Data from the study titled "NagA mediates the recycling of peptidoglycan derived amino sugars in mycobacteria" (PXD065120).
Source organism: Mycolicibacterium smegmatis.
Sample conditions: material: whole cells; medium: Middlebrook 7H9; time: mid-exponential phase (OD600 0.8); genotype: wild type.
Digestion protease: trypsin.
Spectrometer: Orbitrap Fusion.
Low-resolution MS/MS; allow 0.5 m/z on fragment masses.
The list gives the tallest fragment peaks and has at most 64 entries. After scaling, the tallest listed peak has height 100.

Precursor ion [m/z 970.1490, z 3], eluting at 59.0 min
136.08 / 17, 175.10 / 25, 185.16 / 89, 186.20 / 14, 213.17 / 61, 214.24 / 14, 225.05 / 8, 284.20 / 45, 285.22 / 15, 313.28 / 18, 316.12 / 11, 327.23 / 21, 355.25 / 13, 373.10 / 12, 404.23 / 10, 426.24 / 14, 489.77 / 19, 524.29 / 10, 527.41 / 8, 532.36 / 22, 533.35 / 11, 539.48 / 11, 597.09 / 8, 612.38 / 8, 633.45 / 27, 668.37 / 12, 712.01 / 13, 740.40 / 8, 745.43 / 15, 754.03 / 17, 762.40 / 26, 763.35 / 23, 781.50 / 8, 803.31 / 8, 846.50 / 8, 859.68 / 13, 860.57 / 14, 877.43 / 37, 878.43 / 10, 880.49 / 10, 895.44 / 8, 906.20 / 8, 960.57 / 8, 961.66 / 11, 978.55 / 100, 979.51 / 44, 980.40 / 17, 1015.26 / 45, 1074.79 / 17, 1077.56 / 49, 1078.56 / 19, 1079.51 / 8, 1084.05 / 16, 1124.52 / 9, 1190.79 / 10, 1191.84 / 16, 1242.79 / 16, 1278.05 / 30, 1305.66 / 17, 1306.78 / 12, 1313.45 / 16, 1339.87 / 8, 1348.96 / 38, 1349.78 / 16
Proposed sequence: IVAAATESHPAFSASYDLVTDETGATKR (99%)
Modified residues: none
Formula: C126H198N34O45
Stretches of unproven order: I1-V2, E7-H9, P10-Y16, G24-A25, T26-K27
Explained peaks:
978.55 → y9
185.16 → a2
213.17 → b2
1077.56 → y10
1015.26 → y19++
284.20 → b3
979.51 → y9 13C
1348.96 → y26++
877.43 → y8
1278.05 → y24++
633.45 → y6
762.40 → y7
175.10 → y1
532.36 → y5
327.23 → a4
1078.56 → y10 13C
136.08 → Y immonium
1305.66 → y12
1191.84 → y22++
1313.45 → y25++
745.43 → y7-NH3
426.24 → b5
355.25 → b4
712.01 → b15-H2O++
668.37 → b14-H2O++
1306.78 → y12 13C
539.48 → y10++
404.23 → y3
878.43 → y8 13C
880.49 → b9
1190.79 → y11
527.41 → b6
1339.87 → y26-H2O++